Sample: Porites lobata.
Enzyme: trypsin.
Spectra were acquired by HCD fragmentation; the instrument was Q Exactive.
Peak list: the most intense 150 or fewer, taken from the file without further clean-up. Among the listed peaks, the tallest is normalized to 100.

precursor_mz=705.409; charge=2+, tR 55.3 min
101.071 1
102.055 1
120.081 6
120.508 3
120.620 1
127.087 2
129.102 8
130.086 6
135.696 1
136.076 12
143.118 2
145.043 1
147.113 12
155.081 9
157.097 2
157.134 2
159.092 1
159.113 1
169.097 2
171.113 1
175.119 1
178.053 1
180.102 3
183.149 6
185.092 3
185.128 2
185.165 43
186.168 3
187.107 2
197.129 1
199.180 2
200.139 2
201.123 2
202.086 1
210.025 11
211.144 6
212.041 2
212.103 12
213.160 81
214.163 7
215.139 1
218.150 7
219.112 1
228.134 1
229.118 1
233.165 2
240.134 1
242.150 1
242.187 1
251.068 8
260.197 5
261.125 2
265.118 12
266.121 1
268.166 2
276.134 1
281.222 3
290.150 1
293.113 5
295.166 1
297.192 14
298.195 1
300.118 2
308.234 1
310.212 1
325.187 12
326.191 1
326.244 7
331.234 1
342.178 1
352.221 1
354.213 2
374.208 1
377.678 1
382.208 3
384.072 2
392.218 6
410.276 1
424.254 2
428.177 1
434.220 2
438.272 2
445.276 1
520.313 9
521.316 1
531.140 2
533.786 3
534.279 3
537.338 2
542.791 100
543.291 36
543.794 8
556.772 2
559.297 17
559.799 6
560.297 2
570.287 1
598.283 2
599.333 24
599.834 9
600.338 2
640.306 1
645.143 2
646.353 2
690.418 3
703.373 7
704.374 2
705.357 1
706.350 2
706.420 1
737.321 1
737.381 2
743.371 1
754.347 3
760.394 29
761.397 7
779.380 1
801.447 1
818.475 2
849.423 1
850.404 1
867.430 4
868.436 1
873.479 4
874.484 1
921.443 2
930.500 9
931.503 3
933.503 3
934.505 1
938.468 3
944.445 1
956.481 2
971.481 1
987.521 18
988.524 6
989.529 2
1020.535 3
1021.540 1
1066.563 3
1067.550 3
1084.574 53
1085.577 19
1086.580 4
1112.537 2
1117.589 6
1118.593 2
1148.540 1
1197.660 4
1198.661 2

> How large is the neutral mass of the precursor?
That works out to 1408.803 Da: (m/z − 1.00728) × 2.

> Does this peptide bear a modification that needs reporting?
The answer is no.

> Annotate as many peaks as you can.
y12²⁺	542.791
b2	213.160
y12	1084.574
a2	185.165
y12²⁺ iso1	543.291
y8	760.394
y13²⁺	599.333
y12 iso1	1085.577
y11	987.521
internal-LPGG	325.187
internal-PGG	212.103
y1	147.113
internal-PG	155.081
y10	930.500
y13²⁺ iso1	599.834
y12²⁺ iso2	543.794
y1-H2O	129.102
b3	326.244
y8 iso1	761.397
y7	703.373
y2	218.150
b2 iso1	214.163
internal-LP	211.144
internal-LP-CO	183.149
y11 iso1	988.524
y1-NH3	130.086
y9	873.479
y13	1197.660
y12 iso2	1086.580
y12-NH3	1067.550
y12-H2O²⁺	533.786
y10 iso1	931.503
y12-NH3²⁺	534.279
a2 iso1	186.168
internal-PGGLG	382.208
y12-H2O	1066.563
internal-PG-CO	127.087
y2-NH3	201.123
y13²⁺ iso2	600.338
y7 iso1	704.374
y6	646.353
internal-LA	185.128
b6	537.338
internal-LA-CO	157.134
y2-H2O	200.139
internal-GL-CO	143.118
internal-LPG	268.166
y11 iso2	989.529
y13 iso1	1198.661
internal-NL	228.134
y3	331.234
y8-NH3	743.371
internal-NNL	342.178
y4	445.276
y9 iso1	874.484
internal-LPGG iso1	326.191
b3-H2O	308.234
internal-GL	171.113

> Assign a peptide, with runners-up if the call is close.
VILPGGLGGSNNLAK
Chance of being right: 99%